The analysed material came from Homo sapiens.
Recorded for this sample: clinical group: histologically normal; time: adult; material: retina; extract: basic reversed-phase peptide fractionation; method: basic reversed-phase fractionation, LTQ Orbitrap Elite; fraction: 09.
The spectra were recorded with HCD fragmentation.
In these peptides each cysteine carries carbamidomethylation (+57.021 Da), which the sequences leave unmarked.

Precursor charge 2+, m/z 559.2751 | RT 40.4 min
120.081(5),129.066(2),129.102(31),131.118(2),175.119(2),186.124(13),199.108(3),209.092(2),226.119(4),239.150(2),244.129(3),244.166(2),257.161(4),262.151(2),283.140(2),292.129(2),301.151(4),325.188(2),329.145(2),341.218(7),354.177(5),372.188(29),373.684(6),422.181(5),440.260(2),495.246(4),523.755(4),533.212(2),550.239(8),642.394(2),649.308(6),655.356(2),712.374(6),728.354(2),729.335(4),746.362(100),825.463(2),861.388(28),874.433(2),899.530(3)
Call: AGKDPVQCSR
Assignment confidence: 0.99
Mods: only the fixed ones | Formula: C44H76N16O16S | Calculated monoisotopic mass: 1116.5346 Da | Mass error: +0.9 ppm | Matched intensity: 76% | Bonds covered: 9 of 9 | Source protein: Parkinson disease protein 7 (PARK7, Q99497) | Organism: Homo sapiens | Observed mass: 1116.536 Da | Order not fixed by the main ion series: none
Fragment assignments:
129.066	b2
175.119	y1
186.124	int. GK
226.119	b5-18^2
239.150	b3-18
244.129	int. KD
257.161	b3
262.151	y2
301.151	int. GKD
325.188	int. PVQ
354.177	b4-18
372.188	b4
373.684	y6^2
422.181	y3
495.246	y8^2
523.755	y9^2
533.212	y4-17
550.239	y4
649.308	y5
728.354	y6-18
729.335	y6-17
746.362	y6
861.388	y7